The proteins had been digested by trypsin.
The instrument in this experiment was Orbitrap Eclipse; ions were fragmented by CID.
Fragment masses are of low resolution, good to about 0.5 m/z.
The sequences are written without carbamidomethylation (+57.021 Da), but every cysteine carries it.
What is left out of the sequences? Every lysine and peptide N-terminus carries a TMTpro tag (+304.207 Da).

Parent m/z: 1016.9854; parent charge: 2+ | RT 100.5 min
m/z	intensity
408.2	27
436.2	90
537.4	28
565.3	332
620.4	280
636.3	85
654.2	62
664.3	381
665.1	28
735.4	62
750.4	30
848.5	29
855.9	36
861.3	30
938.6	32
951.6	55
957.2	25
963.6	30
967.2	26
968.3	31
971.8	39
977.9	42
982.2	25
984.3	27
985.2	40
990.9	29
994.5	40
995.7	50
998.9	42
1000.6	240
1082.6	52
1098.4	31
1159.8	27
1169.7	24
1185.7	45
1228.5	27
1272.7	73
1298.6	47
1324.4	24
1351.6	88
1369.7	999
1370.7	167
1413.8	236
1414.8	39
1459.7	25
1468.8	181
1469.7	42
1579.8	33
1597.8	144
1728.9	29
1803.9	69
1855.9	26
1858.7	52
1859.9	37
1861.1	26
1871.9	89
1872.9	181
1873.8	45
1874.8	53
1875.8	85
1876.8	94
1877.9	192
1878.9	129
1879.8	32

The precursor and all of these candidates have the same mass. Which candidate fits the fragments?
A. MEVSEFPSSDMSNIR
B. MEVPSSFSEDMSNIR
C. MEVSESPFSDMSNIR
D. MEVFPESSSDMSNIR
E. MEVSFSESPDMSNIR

Answer: B (MEVPSSFSEDMSNIR). Per candidate, the matched b and y ions number 11 for A, 19 for B, 12 for C, 11 for D and 12 for E.

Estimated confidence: 99%
Assignments: 436.2 b1, 537.4 a2, 565.3 b2, 620.4 y5, 636.3 a3, 664.3 b3, 735.4 y6, 848.5 b5, 951.6 y8, 1082.6 b7, 1098.4 y9, 1169.7 b8, 1185.7 y10, 1272.7 y11, 1298.6 b9, 1351.6 y12-18, 1369.7 y12, 1370.7 y12 iso1, 1413.8 b10, 1414.8 b10 iso1, 1468.8 y13, 1469.7 y13 iso1, 1579.8 y14-18, 1597.8 y14, 1728.9 b13-17